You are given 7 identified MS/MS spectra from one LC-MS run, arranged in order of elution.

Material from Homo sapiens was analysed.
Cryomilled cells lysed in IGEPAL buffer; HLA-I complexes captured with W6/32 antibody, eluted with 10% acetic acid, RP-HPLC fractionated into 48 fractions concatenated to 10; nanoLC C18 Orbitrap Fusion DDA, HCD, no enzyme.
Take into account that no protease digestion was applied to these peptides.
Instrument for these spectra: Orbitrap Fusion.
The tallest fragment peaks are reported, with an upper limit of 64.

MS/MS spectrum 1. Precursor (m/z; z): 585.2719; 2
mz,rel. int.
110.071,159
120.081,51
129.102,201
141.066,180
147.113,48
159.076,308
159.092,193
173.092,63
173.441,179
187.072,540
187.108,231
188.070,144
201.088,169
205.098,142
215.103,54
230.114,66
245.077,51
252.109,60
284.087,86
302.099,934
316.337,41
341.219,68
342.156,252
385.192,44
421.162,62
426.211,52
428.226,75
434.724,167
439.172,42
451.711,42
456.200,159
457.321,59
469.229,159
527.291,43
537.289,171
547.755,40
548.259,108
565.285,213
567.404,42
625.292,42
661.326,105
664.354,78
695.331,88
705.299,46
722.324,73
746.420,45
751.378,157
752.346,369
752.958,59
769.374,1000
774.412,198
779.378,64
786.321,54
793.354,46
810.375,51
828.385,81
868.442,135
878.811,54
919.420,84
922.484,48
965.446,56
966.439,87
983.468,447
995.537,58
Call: GEDVGQKNHW
Certainty: 99%
Elemental formula: C50H72N16O17
Calculated monoisotopic mass: 1168.5261 Da
Mass error: +2.7 ppm
Neutral mass: 1168.529 Da
Residues the ladder does not order: G1-E2, G5-K7
Peak assignments: 110.071 -> imm(H), 159.076 -> a2, 159.092 -> imm(W), 187.072 -> b2, 187.108 -> internal DV-CO, 205.098 -> y1, 215.103 -> internal DV, 245.077 -> internal ED, 252.109 -> internal NH, 284.087 -> b3-H2O, 302.099 -> b3, 342.156 -> y2, 385.192 -> y6++, 426.211 -> y7-NH3++, 428.226 -> internal GQKN, 434.724 -> y7++, 439.172 -> y3-NH3, 456.200 -> y3, 547.755 -> y9-H2O++, 695.331 -> y5-NH3, 752.346 -> y6-NH3, 769.374 -> y6, 810.375 -> b8-H2O, 828.385 -> b8, 868.442 -> y7, 965.446 -> b9, 966.439 -> y8-NH3, 983.468 -> y8

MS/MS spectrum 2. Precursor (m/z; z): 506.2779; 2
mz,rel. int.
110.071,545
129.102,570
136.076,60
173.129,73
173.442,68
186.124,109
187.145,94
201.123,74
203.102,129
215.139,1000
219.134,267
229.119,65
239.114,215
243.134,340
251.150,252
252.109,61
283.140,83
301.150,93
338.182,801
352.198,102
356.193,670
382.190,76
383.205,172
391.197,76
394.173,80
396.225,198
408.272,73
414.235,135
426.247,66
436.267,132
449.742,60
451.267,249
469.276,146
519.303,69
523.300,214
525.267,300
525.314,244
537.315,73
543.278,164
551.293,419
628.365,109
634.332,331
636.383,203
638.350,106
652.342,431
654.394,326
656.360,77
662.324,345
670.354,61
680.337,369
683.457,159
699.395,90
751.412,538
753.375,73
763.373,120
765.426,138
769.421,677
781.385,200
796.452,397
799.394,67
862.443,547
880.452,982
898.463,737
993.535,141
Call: IEDGKIHTV
Certainty: 99%
Elemental formula: C44H74N12O15
Calculated monoisotopic mass: 1010.5397 Da
Mass error: +1.6 ppm
Neutral mass: 1010.541 Da
Residues the ladder does not order: G4-K5, T8-V9
Peak assignments: 110.071 -> imm(H), 186.124 -> internal GK, 201.123 -> y2-H2O, 215.139 -> a2, 219.134 -> y2, 239.114 -> internal HT, 243.134 -> b2, 251.150 -> internal IH, 301.150 -> internal DGK, 338.182 -> y3-H2O, 352.198 -> internal IHT, 356.193 -> y3, 414.235 -> internal DGKI, 436.267 -> internal GKIH, 451.267 -> y4-H2O, 469.276 -> y4, 525.267 -> b5-H2O, 543.278 -> b5, 628.365 -> a6, 636.383 -> y6-H2O, 638.350 -> b6-H2O, 654.394 -> y6, 656.360 -> b6, 751.412 -> y7-H2O, 769.421 -> y7, 880.452 -> y8-H2O, 898.463 -> y8

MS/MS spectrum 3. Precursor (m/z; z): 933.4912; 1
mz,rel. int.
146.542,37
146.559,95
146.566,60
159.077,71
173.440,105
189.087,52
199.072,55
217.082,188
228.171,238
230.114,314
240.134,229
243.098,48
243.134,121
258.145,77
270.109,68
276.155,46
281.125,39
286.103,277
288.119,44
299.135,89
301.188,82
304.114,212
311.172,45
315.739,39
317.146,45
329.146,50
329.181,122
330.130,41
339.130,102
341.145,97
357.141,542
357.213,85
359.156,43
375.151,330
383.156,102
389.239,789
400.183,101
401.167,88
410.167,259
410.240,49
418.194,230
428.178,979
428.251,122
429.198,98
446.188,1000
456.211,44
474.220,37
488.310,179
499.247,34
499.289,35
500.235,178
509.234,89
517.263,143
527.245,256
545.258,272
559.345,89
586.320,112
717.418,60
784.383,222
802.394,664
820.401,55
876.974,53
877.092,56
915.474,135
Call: SESAAVKEI
Certainty: 99%
Elemental formula: C39H68N10O16
Calculated monoisotopic mass: 932.4815 Da
Mass error: +2.6 ppm
Neutral mass: 932.484 Da
Residues the ladder does not order: S1-E2, K7-E8
Peak assignments: 159.077 -> internal SA, 189.087 -> a2, 217.082 -> b2, 228.171 -> internal VK, 230.114 -> internal SAA, 240.134 -> internal KE-H2O, 243.134 -> y2-H2O, 258.145 -> internal KE, 270.109 -> internal ESA-H2O, 288.119 -> internal ESA, 304.114 -> b3, 329.181 -> internal SAAV, 357.141 -> b4-H2O, 357.213 -> internal VKE, 359.156 -> internal ESAA, 375.151 -> b4, 389.239 -> y3, 418.194 -> a5, 428.178 -> b5-H2O, 428.251 -> internal AVKE, 446.188 -> b5, 488.310 -> y4, 517.263 -> a6, 527.245 -> b6-H2O, 545.258 -> b6, 559.345 -> y5, 717.418 -> y7, 784.383 -> b8-H2O, 802.394 -> b8, 915.474 -> p-H2O

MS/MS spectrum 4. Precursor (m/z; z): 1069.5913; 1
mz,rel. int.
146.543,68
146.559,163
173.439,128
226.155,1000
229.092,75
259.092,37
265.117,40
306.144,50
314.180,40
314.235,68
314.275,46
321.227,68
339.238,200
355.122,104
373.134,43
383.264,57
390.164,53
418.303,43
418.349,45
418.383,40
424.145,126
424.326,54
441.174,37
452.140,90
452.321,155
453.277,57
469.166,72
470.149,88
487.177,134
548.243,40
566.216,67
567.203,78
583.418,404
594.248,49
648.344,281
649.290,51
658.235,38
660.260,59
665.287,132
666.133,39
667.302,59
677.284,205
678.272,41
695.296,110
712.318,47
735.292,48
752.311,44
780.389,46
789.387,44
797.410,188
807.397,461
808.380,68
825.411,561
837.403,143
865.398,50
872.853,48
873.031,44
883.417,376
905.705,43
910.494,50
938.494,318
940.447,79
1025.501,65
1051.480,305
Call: EENNPKLLL
Certainty: 99%
Elemental formula: C47H80N12O16
Calculated monoisotopic mass: 1068.5815 Da
Mass error: +2.3 ppm
Neutral mass: 1068.584 Da
Residues the ladder does not order: P5-K6
Peak assignments: 259.092 -> b2, 339.238 -> internal PKL, 373.134 -> b3, 452.321 -> internal PKLL, 469.166 -> b4-H2O, 470.149 -> b4-NH3, 487.177 -> b4, 566.216 -> b5-H2O, 567.203 -> b5-NH3, 583.418 -> y5, 695.296 -> b6-NH3, 712.318 -> b6, 797.410 -> a7, 807.397 -> b7-H2O, 808.380 -> b7-NH3, 825.411 -> b7, 910.494 -> a8, 938.494 -> b8

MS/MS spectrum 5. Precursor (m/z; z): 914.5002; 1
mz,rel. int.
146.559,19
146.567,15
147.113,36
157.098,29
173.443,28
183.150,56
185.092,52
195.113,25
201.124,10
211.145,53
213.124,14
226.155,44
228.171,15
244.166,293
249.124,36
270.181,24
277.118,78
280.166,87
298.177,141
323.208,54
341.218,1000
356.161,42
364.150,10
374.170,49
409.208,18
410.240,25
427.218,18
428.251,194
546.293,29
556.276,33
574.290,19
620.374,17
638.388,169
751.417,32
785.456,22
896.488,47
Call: EFPLSPPK
Certainty: 99%
Elemental formula: C44H67N9O12
Calculated monoisotopic mass: 913.4909 Da
Mass error: +2.2 ppm
Neutral mass: 913.493 Da
Residues the ladder does not order: none
Peak assignments: 147.113 -> y1, 157.098 -> internal SP-CO, 183.150 -> internal PL-CO, 185.092 -> internal SP, 195.113 -> internal PP, 201.124 -> internal LS, 211.145 -> internal PL, 226.155 -> y2-H2O, 244.166 -> y2, 249.124 -> a2, 277.118 -> b2, 280.166 -> internal PLS-H2O, 298.177 -> internal PLS, 323.208 -> y3-H2O, 341.218 -> y3, 374.170 -> b3, 410.240 -> y4-H2O, 428.251 -> y4, 546.293 -> a5, 556.276 -> b5-H2O, 574.290 -> b5, 620.374 -> y6-H2O, 638.388 -> y6, 785.456 -> y7, 896.488 -> p-H2O

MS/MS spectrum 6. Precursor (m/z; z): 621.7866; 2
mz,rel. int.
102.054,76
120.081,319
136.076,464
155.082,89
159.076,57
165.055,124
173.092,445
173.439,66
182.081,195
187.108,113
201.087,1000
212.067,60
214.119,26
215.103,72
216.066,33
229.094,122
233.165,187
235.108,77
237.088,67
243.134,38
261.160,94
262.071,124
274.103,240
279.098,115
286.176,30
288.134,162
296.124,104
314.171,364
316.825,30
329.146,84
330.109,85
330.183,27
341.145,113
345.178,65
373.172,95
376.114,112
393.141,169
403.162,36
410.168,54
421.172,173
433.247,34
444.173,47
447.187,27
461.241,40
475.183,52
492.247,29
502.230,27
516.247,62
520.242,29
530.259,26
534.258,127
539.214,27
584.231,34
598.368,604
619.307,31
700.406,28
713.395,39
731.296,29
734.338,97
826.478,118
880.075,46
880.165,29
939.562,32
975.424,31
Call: AELFSADVNNY
Certainty: 99%
Elemental formula: C55H79N13O20
Calculated monoisotopic mass: 1241.5564 Da
Mass error: +1.8 ppm
Neutral mass: 1241.559 Da
Residues the ladder does not order: A1-E2, S5-A6
Peak assignments: 102.054 -> imm(E), 120.081 -> imm(F), 136.076 -> imm(Y), 159.076 -> internal SA, 173.092 -> a2, 182.081 -> y1, 187.108 -> internal DV-CO, 201.087 -> b2, 214.119 -> internal VN, 215.103 -> internal DV, 229.094 -> internal NN, 233.165 -> internal LF-CO, 235.108 -> internal FS, 243.134 -> internal EL, 261.160 -> internal LF, 274.103 -> internal SAD, 279.098 -> y2-NH3, 286.176 -> a3, 296.124 -> y2, 314.171 -> b3, 329.146 -> internal DVN, 373.172 -> internal SADV, 393.141 -> y3-NH3, 410.168 -> y3, 421.172 -> internal FSAD, 433.247 -> a4, 461.241 -> b4, 530.259 -> b5-H2O, 619.307 -> b6, 734.338 -> b7

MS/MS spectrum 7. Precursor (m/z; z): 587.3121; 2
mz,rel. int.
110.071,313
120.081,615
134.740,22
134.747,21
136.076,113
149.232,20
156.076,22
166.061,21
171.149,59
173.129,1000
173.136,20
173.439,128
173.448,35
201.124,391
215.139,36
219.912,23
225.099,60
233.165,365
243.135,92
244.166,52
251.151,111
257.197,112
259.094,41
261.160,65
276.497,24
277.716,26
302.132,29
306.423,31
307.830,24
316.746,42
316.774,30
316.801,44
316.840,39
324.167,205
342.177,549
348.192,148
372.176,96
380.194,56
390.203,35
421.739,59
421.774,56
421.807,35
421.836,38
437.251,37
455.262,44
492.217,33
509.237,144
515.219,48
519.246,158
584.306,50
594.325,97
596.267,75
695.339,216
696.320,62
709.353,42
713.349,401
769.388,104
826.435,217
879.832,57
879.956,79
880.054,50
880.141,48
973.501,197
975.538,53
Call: SLFIEEIHSV
Certainty: 99%
Elemental formula: C54H84N12O17
Calculated monoisotopic mass: 1172.6077 Da
Mass error: +1.6 ppm
Neutral mass: 1172.610 Da
Residues the ladder does not order: S1-L2, H8-V10
Peak assignments: 110.071 -> imm(H), 120.081 -> imm(F), 173.129 -> a2, 201.124 -> b2, 215.139 -> internal IE-CO, 225.099 -> internal HS, 233.165 -> internal LF-CO, 243.135 -> internal IE, 251.151 -> internal IH, 259.094 -> internal EE, 261.160 -> internal LF, 324.167 -> y3-H2O, 342.177 -> y3, 348.192 -> b3, 372.176 -> internal IEE, 380.194 -> internal EIH, 390.203 -> internal FIE, 437.251 -> y4-H2O, 455.262 -> y4, 509.237 -> internal EEIH, 519.246 -> internal FIEE, 584.306 -> y5, 695.339 -> y6-H2O, 713.349 -> y6, 826.435 -> y7, 973.501 -> y8